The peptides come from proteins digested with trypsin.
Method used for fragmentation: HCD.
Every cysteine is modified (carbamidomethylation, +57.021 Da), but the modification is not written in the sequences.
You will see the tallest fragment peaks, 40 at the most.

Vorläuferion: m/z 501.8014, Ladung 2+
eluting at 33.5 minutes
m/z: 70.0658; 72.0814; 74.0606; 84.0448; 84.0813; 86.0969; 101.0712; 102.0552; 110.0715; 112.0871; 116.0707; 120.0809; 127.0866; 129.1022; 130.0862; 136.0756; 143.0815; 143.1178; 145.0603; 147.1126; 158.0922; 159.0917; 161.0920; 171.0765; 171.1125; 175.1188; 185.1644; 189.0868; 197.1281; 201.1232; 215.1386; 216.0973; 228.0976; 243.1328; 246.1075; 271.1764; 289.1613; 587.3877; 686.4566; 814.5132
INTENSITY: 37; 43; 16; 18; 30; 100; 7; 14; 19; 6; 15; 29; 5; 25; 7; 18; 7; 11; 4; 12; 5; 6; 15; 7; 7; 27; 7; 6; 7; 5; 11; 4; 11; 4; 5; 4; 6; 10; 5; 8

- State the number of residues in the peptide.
  Its length is 10 residues.

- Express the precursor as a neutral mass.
  A neutral mass of 1001.588 Da follows from (m/z − 1.00728) × 2.

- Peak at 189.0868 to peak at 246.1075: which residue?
  Gap: 57.0207 | Match: glycine (G) | Residue mass: 57.0215

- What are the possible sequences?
  TSGAVSLVLR [almost certain, 99%]

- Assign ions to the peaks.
  - 72.0814: imm V
- 74.0606: a1
- 86.0969: imm L/I
- 112.0871: imm R-NH3
- 143.1178: int AV-CO
- 145.0603: int SG
- 158.0922: y1-NH3
- 161.0920: a2
- 171.0765: b2-H2O
- 171.1125: int AV
- 175.1188: y1
- 189.0868: b2
- 201.1232: int SL
- 216.0973: int SGA
- 228.0976: b3-H2O
- 246.1075: b3
- 271.1764: y2-NH3
- 587.3877: y5
- 686.4566: y6
- 814.5132: y8

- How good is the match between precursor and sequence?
  The expected m/z is 501.8007, making the error +1.3 ppm.

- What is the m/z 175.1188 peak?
  The ion at m/z 175.1188 is y1, corresponding to the last residue (R), charge 1+.

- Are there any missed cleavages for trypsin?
  Zero.